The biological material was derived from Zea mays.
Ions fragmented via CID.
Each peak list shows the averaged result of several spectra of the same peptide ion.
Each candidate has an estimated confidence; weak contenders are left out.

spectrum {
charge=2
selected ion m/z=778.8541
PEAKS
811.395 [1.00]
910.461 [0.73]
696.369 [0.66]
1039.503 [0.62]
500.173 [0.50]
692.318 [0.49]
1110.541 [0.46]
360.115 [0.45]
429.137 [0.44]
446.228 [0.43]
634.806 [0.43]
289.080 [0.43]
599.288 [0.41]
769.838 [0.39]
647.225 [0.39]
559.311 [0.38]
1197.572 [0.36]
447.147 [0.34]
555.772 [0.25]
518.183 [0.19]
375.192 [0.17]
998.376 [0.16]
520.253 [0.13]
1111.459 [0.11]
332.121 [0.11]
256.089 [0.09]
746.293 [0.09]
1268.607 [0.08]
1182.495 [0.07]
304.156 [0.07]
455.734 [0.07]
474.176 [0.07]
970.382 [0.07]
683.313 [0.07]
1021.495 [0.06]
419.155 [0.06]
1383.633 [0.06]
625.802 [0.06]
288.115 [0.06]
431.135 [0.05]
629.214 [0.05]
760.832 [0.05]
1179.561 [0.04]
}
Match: [Acetyl]-MDASAEVDHLAAER
How sure: confident, 99%
Other contenders: none
Mods: acetylation on the N-terminus | Elemental formula: C63H101N19O25S | Calculated mass: 1555.6937 Da | Intensity explained: 98% | Backbone bonds with an ion: 12 of 13 | Order taken from the database: E13-R14
Peak annotations: 288.115: int(SAE); 289.080: b2; 304.156: y2; 332.121: a3; 360.115: b3; 375.192: y3; 419.155: a4; 429.137: b4-H2O; 446.228: y4; 447.147: b4; 455.734: y8²⁺; 500.173: b5-H2O; 518.183: b5; 520.253: y9²⁺; 555.772: y10²⁺; 559.311: y5; 599.288: y11²⁺; 625.802: y12-H2O²⁺; 629.214: b6-H2O; 634.806: y12²⁺; 647.225: b6; 683.313: y13-H2O²⁺; 692.318: y13²⁺; 696.369: y6; 746.293: b7; 769.838: precursor-H2O²⁺; 811.395: y7; 910.461: y8; 970.382: a9; 998.376: b9; 1021.495: y9-H2O; 1039.503: y9; 1110.541: y10; 1111.459: b10; 1179.561: y11-H2O; 1182.495: b11; 1197.572: y11; 1268.607: y12; 1383.633: y13